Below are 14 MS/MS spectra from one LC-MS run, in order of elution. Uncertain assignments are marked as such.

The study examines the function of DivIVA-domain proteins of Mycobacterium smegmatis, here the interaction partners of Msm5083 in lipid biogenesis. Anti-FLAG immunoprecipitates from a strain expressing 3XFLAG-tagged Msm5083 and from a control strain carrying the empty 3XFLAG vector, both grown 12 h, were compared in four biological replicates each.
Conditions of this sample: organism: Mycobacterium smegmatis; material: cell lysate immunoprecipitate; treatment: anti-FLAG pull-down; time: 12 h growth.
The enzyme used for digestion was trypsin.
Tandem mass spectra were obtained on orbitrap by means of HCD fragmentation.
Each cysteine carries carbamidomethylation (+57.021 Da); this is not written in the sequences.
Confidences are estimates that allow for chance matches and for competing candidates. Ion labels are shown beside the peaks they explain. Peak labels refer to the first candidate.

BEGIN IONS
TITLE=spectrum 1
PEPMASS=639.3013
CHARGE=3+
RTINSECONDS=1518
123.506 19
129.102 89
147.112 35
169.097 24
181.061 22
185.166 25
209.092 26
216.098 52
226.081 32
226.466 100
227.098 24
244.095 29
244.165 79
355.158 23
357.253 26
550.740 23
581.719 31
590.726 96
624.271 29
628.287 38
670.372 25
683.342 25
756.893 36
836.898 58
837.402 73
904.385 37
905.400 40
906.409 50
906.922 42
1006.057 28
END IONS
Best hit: unknown

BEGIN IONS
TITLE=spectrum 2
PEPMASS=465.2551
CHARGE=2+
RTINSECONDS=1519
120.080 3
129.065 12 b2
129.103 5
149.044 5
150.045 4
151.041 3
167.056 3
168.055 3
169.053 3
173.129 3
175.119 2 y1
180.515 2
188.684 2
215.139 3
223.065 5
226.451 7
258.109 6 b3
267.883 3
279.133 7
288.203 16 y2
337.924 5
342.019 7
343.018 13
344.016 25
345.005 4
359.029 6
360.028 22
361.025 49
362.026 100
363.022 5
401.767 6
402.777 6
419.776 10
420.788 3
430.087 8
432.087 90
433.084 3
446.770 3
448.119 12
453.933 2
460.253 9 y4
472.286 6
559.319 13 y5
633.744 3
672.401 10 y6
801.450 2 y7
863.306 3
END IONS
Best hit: GAELVGDLR (confidence 0.85)

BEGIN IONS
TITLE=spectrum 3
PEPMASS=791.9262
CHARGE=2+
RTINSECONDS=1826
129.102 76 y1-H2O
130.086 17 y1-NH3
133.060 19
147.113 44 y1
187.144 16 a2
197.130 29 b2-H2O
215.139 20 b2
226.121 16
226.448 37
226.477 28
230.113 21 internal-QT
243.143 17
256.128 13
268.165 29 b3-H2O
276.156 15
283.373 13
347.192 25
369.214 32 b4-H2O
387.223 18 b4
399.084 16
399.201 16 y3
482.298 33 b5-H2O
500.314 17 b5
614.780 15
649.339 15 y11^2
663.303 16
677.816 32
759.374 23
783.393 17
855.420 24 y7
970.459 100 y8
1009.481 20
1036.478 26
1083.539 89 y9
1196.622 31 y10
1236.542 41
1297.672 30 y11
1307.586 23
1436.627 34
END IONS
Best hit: ITATLLN(deam)NLQTHDK (confidence 0.80); or ITATLLNNLQ(deam)THDK (confidence 0.10); or ITATLLNN(deam)LQTHDK (confidence 0.05)
The site of the modification is ambiguous.

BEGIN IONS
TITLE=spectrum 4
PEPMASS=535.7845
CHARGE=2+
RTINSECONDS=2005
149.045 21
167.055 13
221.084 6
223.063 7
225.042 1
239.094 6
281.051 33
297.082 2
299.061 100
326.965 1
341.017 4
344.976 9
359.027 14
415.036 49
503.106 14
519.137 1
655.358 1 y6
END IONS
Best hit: SQSLLHSNGK (confidence 0.55)

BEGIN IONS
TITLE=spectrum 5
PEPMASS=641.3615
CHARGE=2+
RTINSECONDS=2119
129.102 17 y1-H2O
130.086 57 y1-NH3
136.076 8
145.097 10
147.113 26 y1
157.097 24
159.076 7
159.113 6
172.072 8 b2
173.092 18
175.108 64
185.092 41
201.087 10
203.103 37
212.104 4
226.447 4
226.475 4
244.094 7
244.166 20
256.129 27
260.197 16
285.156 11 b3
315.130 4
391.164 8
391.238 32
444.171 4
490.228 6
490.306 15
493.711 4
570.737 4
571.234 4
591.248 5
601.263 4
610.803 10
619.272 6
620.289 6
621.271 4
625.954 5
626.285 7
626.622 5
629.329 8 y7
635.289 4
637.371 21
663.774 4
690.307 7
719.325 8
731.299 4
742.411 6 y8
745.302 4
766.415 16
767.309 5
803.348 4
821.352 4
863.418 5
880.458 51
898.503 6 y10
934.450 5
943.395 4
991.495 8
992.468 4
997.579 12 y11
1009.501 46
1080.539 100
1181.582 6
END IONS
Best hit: NGIVGVIGPN(deam)GVGK (confidence 0.35)

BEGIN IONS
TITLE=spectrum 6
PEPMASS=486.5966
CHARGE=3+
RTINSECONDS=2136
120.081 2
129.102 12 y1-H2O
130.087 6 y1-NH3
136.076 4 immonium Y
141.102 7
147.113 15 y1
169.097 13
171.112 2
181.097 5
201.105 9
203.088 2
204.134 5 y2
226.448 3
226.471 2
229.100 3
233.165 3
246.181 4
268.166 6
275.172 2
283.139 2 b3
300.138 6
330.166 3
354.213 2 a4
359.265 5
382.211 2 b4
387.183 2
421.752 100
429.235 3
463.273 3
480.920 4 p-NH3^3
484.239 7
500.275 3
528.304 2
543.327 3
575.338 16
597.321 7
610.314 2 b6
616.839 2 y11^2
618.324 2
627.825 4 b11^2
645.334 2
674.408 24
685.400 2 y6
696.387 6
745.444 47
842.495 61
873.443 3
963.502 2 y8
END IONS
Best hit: KN(-nh3)GVLDYLRPDGK (confidence 0.35)

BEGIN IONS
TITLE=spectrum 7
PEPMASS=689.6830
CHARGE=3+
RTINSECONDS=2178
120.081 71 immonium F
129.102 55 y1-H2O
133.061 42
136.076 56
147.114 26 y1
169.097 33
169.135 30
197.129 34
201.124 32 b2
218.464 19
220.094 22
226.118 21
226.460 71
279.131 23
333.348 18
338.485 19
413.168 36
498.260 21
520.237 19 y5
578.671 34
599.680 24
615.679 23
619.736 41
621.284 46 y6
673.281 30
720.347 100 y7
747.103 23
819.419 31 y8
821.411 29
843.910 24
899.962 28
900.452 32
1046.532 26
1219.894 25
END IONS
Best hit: LSGTEAVTGPSTFVVTNN(deam)GSK (confidence 0.75); or LSGTEAVTGPSTFVVTN(deam)NGSK (confidence 0.15)
The site of the modification is ambiguous.

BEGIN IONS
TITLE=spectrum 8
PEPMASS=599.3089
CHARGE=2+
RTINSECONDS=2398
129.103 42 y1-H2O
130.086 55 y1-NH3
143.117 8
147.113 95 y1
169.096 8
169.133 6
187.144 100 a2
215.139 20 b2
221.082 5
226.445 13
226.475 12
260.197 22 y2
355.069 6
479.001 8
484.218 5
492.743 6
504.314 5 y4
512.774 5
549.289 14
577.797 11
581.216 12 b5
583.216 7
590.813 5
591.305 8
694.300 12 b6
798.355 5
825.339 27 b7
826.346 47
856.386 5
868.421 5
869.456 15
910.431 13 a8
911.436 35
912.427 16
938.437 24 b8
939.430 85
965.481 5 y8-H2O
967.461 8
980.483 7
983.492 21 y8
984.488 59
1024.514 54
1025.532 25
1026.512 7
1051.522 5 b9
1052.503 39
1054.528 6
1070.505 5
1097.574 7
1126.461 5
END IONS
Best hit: TLDNDIMLIK + a sodium ion in place of a proton (+21.982 Da) (site open) (confidence 0.90)

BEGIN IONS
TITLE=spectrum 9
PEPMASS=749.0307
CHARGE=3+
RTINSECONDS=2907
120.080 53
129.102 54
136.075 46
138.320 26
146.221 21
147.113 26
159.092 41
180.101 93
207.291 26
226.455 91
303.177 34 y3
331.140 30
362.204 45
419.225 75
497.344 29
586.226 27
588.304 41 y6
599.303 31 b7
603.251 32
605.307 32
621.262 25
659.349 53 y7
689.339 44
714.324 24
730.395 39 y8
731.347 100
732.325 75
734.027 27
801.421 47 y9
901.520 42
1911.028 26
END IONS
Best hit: GSGNIAVEDALSAEEAAAAVDAGR at M+1 (confidence 0.90)

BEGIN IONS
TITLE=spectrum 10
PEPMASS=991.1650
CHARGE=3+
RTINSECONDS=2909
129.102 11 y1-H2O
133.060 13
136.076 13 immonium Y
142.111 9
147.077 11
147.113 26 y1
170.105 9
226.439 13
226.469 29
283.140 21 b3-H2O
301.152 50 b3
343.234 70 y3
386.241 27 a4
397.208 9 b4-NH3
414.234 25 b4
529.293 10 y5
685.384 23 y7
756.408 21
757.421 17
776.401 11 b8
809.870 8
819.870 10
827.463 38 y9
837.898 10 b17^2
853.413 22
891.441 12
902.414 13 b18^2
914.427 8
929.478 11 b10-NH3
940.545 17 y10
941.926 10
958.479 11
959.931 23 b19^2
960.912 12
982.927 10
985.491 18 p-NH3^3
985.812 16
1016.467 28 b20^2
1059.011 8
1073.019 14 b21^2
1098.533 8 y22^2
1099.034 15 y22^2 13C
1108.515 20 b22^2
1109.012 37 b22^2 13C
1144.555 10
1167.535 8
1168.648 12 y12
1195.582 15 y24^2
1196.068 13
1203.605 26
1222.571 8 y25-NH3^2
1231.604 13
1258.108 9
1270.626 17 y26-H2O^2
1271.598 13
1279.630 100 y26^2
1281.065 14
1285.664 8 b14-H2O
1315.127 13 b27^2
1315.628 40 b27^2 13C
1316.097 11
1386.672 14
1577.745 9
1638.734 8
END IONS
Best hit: VSNLPAGHGLNAATGEYEDLLAAGVADPVK, carrying a sodium ion in place of a proton (+21.982 Da) at an undetermined site (confidence 0.40)

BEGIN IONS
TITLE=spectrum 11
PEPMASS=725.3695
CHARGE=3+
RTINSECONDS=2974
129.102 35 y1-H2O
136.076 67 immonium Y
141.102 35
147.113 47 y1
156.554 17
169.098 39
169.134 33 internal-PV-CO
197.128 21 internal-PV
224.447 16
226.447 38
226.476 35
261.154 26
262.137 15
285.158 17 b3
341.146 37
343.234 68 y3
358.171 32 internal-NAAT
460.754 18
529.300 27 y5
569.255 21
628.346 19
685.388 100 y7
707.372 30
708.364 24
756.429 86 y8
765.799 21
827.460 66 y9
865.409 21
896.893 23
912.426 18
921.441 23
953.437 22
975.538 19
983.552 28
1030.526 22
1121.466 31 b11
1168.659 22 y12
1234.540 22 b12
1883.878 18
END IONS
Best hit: GLNAATGEYEDLLAAGVADPVK (confidence 0.90)

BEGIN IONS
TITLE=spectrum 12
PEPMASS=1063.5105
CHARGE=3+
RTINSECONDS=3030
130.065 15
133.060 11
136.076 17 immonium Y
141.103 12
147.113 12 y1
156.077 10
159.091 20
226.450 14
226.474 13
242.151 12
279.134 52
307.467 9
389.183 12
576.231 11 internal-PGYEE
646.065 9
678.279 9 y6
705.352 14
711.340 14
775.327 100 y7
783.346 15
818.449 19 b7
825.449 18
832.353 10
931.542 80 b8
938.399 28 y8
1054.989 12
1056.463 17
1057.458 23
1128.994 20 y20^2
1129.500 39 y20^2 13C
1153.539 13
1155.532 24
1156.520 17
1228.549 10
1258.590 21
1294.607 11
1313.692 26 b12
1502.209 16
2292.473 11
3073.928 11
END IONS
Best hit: LHPTQQILPPGMPGYEEFTLYPGPDM(ox)DK at M+1 (confidence 0.90)

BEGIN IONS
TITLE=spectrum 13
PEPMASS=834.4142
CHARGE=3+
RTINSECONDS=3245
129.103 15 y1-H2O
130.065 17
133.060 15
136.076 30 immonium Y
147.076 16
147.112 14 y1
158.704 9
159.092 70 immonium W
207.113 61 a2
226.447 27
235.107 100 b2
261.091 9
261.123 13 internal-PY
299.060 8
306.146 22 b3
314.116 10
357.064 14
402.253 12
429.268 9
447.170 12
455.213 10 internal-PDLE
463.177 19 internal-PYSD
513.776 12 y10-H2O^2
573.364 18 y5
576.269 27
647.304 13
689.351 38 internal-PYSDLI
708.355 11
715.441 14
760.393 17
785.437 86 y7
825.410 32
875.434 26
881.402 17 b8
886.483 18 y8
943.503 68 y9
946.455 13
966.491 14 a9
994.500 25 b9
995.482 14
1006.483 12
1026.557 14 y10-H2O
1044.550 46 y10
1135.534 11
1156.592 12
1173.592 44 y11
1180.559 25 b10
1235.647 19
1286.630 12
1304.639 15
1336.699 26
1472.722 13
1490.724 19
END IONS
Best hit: AYAPYSDLIWM(ox)ETGTPDLELAK at M+1 (confidence 0.80); or AYAPYSDLIW(ox)METGTPDLELAK at M+1 (confidence 0.05)
The site of the modification is ambiguous.

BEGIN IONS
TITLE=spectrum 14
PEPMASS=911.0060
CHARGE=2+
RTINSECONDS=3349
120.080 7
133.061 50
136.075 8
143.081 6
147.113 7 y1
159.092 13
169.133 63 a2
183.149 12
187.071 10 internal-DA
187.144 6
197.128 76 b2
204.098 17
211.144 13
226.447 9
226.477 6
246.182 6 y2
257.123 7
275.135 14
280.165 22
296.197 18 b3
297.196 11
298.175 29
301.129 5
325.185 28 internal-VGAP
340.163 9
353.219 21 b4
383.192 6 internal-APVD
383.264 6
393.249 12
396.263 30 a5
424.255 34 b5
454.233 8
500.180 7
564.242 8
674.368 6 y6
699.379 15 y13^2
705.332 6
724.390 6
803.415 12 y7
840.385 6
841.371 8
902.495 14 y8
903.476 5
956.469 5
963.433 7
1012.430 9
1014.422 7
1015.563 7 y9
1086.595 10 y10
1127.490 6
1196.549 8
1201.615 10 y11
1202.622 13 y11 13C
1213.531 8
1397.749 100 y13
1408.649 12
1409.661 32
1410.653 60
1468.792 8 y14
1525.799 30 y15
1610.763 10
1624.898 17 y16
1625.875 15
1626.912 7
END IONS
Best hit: PVVGAPVDALVELADEVK (confidence 0.99)